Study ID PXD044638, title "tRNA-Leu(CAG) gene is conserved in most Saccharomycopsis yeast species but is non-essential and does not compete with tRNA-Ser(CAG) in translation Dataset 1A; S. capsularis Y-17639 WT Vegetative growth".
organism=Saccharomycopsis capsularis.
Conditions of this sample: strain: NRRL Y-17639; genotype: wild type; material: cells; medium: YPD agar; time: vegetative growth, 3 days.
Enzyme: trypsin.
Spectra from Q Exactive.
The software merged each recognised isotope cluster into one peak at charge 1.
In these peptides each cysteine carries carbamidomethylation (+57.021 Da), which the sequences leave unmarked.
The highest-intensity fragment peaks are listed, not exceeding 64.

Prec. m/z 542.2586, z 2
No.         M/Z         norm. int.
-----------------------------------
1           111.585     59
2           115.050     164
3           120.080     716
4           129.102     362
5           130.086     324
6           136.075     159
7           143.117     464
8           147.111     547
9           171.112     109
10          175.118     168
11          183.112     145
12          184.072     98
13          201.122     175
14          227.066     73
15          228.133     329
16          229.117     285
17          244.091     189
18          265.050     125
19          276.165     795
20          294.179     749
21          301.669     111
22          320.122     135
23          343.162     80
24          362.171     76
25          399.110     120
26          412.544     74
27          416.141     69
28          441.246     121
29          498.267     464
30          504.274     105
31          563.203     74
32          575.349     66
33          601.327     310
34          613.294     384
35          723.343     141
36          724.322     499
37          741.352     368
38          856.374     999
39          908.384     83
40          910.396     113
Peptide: GGIDQDGFFK
Reliability: 99%
Competing matches: nothing close
Error: -0.6 ppm; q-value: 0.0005; Source protein: Zuotin (DASC09_007450, A0AAV5QG43); Position in protein: 132-141; Residues the ladder does not order: none
Interpreted peaks: 115.050 [b2] | 120.080 [imm(F)] | 129.102 [y1-H2O] | 130.086 [y1-NH3] | 143.117 [int(GI-CO)] | 147.111 [y1] | 171.112 [int(GI)] | 201.122 [int(ID-CO)] | 228.133 [b3] | 229.117 [int(ID)] | 244.091 [int(DQ)] | 294.179 [y2] | 320.122 [int(DGF)] | 343.162 [b4] | 362.171 [y6-H2O 2+] | 416.141 [int(DQDG)] | 441.246 [y3] | 498.267 [y4] | 613.294 [y5] | 723.343 [y6-H2O] | 724.322 [y6-NH3] | 741.352 [y6] | 856.374 [y7]